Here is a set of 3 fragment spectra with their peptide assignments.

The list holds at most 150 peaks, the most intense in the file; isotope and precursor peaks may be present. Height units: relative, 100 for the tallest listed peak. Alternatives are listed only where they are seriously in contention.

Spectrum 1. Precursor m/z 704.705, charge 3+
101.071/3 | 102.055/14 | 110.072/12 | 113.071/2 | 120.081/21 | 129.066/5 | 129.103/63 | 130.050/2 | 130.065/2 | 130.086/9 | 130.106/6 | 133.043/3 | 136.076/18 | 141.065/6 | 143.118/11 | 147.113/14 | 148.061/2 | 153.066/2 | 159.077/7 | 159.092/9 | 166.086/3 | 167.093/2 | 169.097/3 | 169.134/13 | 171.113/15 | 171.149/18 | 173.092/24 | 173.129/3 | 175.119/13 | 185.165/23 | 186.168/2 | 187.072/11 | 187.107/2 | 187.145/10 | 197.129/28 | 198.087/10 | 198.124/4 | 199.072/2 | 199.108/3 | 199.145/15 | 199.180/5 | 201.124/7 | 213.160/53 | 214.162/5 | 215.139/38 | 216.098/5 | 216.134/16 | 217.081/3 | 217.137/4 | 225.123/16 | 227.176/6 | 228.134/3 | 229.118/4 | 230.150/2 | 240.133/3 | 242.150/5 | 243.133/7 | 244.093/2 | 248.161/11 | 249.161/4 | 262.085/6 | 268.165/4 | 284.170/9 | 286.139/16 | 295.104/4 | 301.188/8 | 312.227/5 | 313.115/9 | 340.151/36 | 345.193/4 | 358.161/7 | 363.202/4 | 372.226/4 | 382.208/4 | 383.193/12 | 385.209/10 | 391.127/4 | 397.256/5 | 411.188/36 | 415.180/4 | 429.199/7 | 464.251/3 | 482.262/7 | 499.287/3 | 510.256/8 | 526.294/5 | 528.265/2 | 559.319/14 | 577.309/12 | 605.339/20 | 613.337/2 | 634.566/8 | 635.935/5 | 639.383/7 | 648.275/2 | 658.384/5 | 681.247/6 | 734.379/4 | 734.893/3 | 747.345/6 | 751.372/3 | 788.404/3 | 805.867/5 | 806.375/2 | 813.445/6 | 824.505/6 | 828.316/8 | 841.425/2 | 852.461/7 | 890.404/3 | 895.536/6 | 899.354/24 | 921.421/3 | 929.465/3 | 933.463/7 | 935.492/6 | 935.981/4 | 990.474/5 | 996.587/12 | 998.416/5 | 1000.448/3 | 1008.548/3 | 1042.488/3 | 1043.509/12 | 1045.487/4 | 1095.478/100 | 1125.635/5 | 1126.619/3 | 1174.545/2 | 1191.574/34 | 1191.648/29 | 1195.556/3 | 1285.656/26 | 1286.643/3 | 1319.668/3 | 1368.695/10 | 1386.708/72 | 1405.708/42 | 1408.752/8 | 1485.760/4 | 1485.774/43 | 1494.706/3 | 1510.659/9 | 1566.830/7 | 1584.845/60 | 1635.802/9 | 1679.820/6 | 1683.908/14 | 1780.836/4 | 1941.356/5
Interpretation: ELDAVVVTC(cam)ETAK(cam)LELHK
Confidence: high, 90%
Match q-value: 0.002
Fragment matches: 1386.71 [y11] | 129.10 [y1-H2O] | 1584.85 [y13] | 1485.77 [y12] | 215.14 [a2] | 411.19 [b4-H2O] | 340.15 [b3-H2O] | 1285.66 [y10] | 286.14 [DAV internal] | 225.12 [b2-H2O] | 147.11 [y1] | 1683.91 [y14] | 102.06 [a1] | 110.07 [imm(H)] | 996.59 [y8] | 1368.70 [y11-H2O] | 385.21 [DAVV internal] | 284.17 [y2] | 130.09 [y1-NH3] | 510.26 [b5-H2O] | 429.20 [b4] | 639.38 [y5] | 358.16 [b3] | 1566.83 [y13-H2O] | 243.13 [b2] | 895.54 [y7] | 824.51 [y6] | 935.49 [y16 2+] | 1125.64 [y9] | 397.26 [y3] | 526.29 [y4] | 734.38 [y12-H2O 2+] | 391.13 [TC(cam)E internal] | 499.29 [AK(cam)LE internal] | 133.04 [imm(C(cam))] | 528.27 [b5]

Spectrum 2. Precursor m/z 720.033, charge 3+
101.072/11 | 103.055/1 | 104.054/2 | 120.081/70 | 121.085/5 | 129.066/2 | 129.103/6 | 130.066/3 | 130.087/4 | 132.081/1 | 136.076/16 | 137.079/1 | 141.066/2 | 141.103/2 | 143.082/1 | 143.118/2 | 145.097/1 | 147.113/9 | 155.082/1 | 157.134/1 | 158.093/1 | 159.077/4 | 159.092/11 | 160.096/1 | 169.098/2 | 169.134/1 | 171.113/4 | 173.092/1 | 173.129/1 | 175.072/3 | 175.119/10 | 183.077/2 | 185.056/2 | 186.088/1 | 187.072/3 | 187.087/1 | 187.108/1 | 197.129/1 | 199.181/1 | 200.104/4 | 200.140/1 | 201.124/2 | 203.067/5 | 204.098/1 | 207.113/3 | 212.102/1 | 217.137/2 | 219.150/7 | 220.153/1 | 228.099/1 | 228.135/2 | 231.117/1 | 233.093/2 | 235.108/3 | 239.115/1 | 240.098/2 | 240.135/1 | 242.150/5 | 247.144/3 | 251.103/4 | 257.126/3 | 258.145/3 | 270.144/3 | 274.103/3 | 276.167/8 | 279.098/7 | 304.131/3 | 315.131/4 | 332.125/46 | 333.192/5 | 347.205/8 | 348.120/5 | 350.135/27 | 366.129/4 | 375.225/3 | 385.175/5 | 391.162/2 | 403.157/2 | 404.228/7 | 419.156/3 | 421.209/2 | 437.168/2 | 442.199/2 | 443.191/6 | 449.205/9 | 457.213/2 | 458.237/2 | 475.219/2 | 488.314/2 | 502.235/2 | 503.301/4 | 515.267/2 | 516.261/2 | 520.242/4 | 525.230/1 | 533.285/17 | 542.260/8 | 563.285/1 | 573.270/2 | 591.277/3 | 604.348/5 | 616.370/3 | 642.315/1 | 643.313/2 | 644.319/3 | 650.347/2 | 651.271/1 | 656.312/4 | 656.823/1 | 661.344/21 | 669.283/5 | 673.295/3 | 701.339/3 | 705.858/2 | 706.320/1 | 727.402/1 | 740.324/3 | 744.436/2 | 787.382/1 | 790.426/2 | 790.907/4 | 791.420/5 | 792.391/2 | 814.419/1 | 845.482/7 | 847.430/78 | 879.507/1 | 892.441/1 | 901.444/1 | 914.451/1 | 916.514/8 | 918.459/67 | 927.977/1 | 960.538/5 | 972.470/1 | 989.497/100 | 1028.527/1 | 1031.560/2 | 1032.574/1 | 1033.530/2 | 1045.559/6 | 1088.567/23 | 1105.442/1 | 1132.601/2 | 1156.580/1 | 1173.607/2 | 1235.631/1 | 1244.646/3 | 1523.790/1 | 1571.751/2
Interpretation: N(deam)AQQVMLQAQEATQQLVEK
Confidence: high, 85%
Alternative assignments: none of these (very low, 15%)
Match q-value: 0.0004
Fragment matches: 101.07 [imm(Q)] | 147.11 [y1] | 916.51 [y8] | 542.26 [b5] | 845.48 [y7] | 1045.56 [y9] | 129.10 [y1-H2O] | 443.19 [b4] | 315.13 [b3] | 159.08 [a2] | 130.09 [y1-NH3] | 187.07 [b2] | 1244.65 [y11] | 375.23 [y3] | 673.30 [b6] | 130.07 [y2-NH3 2+] | 258.15 [y2-H2O] | 616.37 [y5] | 488.31 [y4] | 1173.61 [y10] | 744.44 [y6] | 104.05 [imm(M)] | 914.45 [b8] | 727.40 [y6-NH3] | 1156.58 [y10-NH3] | 1028.53 [y9-NH3] | 525.23 [b5-NH3]

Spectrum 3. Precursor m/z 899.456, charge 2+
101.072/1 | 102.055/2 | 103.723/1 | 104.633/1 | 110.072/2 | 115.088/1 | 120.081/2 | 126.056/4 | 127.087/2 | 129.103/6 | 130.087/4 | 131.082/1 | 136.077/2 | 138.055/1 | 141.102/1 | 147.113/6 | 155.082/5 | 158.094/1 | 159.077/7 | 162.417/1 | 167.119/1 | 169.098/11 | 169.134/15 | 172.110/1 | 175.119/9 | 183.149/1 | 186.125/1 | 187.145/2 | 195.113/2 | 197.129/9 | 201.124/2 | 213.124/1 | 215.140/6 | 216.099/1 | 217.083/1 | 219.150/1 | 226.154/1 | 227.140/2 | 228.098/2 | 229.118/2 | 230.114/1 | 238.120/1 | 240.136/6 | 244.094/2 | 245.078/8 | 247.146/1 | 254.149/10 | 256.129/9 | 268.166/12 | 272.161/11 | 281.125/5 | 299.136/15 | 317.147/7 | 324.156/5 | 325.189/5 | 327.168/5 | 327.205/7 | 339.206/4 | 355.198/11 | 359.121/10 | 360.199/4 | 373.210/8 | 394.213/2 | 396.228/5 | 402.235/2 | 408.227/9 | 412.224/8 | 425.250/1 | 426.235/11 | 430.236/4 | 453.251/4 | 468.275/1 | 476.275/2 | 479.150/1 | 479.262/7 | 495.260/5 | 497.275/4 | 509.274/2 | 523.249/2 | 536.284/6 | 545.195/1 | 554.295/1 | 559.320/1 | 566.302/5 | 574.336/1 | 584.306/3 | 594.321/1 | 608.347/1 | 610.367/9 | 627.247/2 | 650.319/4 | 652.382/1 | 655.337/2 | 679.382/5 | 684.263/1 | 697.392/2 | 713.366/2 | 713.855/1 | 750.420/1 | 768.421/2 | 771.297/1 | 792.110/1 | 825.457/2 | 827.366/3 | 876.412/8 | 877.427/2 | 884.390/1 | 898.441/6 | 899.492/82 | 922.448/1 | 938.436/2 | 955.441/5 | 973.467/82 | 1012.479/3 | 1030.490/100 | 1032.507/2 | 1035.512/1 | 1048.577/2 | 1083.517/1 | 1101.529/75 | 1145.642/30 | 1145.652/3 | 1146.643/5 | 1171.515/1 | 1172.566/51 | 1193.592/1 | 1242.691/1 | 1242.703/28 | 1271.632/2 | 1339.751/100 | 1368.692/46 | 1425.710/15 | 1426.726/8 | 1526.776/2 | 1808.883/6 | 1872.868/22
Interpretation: SAITGPVAAGPPEC(pam)ESIK
Confidence: high, 90%
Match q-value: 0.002
Fragment matches: 1030.49 [y9] | 973.47 [y8] | 1101.53 [y10] | 1172.57 [y11] | 1368.69 [y13] | 1425.71 [y14] | 169.13 [PV-CO internal] | 268.17 [PVA internal] | 355.20 [b4-H2O] | 272.16 [b3] | 254.15 [b3-H2O] | 256.13 [TGP internal] | 197.13 [PV internal] | 876.41 [y7] | 373.21 [b4] | 412.22 [b5-H2O] | 159.08 [b2] | 147.11 [y1] | 215.14 [IT internal] | 129.10 [y1-H2O] | 325.19 [GPVA internal] | 679.38 [b8-H2O] | 155.08 [GP internal] | 324.16 [PPE internal] | 396.23 [PVAAG internal] | 339.21 [PVAA internal] | 130.09 [y1-NH3] | 430.24 [b5] | 650.32 [y5] | 1012.48 [y9-H2O] | 127.09 [GP-CO internal] | 713.37 [y14 2+] | 195.11 [PP internal] | 825.46 [b10] | 201.12 [SI internal] | 402.24 [a5] | 1271.63 [y12] | 509.27 [b6-H2O] | 627.25 [PPEC(pam)E internal] | 102.06 [imm(E)] | 697.39 [b8] | 476.28 [y4] | 187.15 [IT-CO internal] | 768.42 [b9] | 1526.78 [y15] | 131.08 [a2] | 750.42 [b9-H2O] | 217.08 [ES internal] | 608.35 [b7-H2O] | 1083.52 [y10-H2O] | 238.12 [TGP-H2O internal] | 167.12 [PP-CO internal]

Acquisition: The sample is from Trypanosoma brucei. The study asks which proteins lie close to the flagellar tip protein CARP3, which is needed for social motility and tsetse fly salivary gland colonization in Trypanosoma brucei. The peptides come from proteins digested with trypsin. Data acquired on Q Exactive. The peak lists were processed by MaxQuant, which moves fragments of known charge to their 1+ m/z.